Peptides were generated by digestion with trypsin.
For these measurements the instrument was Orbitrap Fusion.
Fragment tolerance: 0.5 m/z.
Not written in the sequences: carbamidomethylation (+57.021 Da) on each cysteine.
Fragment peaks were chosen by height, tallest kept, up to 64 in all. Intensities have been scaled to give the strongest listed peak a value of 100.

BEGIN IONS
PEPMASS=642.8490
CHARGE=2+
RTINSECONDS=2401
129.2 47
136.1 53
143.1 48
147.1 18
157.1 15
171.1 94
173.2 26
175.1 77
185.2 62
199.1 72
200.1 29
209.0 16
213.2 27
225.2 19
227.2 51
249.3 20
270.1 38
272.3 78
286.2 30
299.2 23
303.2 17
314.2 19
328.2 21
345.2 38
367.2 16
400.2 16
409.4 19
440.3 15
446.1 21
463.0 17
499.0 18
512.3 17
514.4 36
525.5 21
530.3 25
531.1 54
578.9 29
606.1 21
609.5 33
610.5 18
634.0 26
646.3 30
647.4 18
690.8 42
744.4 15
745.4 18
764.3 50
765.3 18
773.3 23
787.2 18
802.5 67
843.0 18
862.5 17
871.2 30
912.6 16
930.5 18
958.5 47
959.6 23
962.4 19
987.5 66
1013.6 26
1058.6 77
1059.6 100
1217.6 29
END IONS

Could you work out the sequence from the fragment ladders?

Precursor neutral mass is 1283.683 Da (m/z 642.8490, charge state 2+).

y series, C-terminal end first, starting from the mass of water plus a proton (19.018):
y1 175.1: +156.1 = R
y3 345.2: +170.1 = a gap that could be A + V, or G + L/I
y? 646.3: +301.1 = a gap that could be D + W
y? 745.4: +99.1 = V
y? 802.5: +57.1 = G
y? 930.5: +128.0 = K/Q
y? 987.5: +57.0 = G
y? 1058.6: +71.1 = A
Difference between MH+ and the last y ion: 226.1 = a gap that could be E + P, or L/I + L/I

Combined: [226.1 Da]AG(K/Q)GV[301.1 Da][170.1 Da]R. These steps give only the mass of each gap.

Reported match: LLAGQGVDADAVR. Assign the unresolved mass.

226.1 Da is LL, whose residues add up to 226.168.
301.1 Da is DAD, whose residues add up to 301.091.
170.1 Da is AV, whose residues add up to 170.106.
Total: 1283.683 Da calculated, 1283.683 Da from the precursor.

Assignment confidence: 99%
Fragment matches:
y1 +R 175.1
y3 +AV 345.2
y6 +DAD 646.3
y7 +V 745.4
y8 +G 802.5
y9 +Q 930.5
y10 +G 987.5
y11 +A 1058.6
b2 +LL 227.2
y1-H2O 157.1
y3-NH3 328.2
a2 199.1
a3 270.1
a6 512.3
precursor-H2O++ 634.0